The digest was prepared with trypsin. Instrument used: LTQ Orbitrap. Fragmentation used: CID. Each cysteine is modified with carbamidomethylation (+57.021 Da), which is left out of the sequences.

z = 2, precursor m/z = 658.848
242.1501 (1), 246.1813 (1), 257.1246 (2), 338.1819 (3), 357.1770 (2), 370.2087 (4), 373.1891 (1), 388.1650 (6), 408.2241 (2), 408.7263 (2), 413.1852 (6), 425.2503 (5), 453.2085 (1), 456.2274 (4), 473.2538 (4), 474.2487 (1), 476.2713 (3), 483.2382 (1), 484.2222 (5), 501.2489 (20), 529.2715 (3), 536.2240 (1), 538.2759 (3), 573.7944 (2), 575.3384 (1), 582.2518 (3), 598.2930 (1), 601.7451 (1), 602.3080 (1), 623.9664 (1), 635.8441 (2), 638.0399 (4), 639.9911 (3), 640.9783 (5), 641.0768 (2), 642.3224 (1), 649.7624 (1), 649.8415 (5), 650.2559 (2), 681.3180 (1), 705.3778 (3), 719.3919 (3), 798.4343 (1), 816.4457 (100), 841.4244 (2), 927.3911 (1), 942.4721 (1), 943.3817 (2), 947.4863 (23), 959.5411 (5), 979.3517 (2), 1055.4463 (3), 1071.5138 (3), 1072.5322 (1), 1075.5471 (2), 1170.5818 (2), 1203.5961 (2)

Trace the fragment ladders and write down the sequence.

The precursor appears at m/z 658.848 with charge 2+; its neutral mass is 1315.681 Da.

y ions in order from the C-terminus, measured from water plus a proton (19.018):
y2 246.1813: +227.1635 = a gap, perhaps K + V
y4 476.2713: +230.0900 = a gap, perhaps E + T, or M + V
y5 575.3384: +99.0671 = V
y7 719.3919: +144.0535 = a gap, perhaps G + S
y8 816.4457: +97.0538 = P
y9 947.4863: +131.0406 = M
y10 1075.5471: +128.0608 = Q
y(n) 1203.5961: +128.0490 = a gap, perhaps Q, or A + G
End of the y ladder to MH+: 113.09 = L/I

Stepping through the b ions from the N-terminus, beginning from a proton (1.007):
b(n) 242.1501: +241.1428 = a gap, perhaps L/I + Q
b(n) 370.2087: +128.0586 = Q
b(n) 501.2489: +131.0402 = M
b(n) 841.4244: +340.1755 = a gap, left open
b(n) 942.4721: +101.0477 = T
b(n) 1071.5138: +129.0417 = E
b(n) 1170.5818: +99.0680 = V
Last b ion to MH+ minus water: 128.10 = K

From these steps alone: L<gap 128.0490>QMP<gap 144.0535>VTEVK. Read L as L or I.

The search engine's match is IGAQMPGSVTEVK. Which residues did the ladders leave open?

128.0490 Da is GA, whose residues add up to 128.059.
144.0535 Da is GS, whose residues add up to 144.053.
Peptide mass: 1315.681 Da (calculated).

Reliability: 99%
Peak assignments: y8 (816.4457), y9 (947.4863), b5 (501.2489), internal-GAQM (388.1650), b5-NH3 (484.2222), prec-H2O²⁺ (649.8415), b4 (370.2087), a5 (473.2538), y10²⁺ (538.2759), b11 (1071.5138), y4 (476.2713), y7 (719.3919), y10-H2O²⁺ (529.2715), y10 (1075.5471), y11²⁺ (573.7944), y8²⁺ (408.7263), b9 (841.4244), b12 (1170.5818), internal-GAQ (257.1246), y12 (1203.5961), y9²⁺ (474.2487), y12²⁺ (602.3080), y8-H2O (798.4343), y5 (575.3384), b5-H2O (483.2382), y2 (246.1813), b3 (242.1501), b10 (942.4721)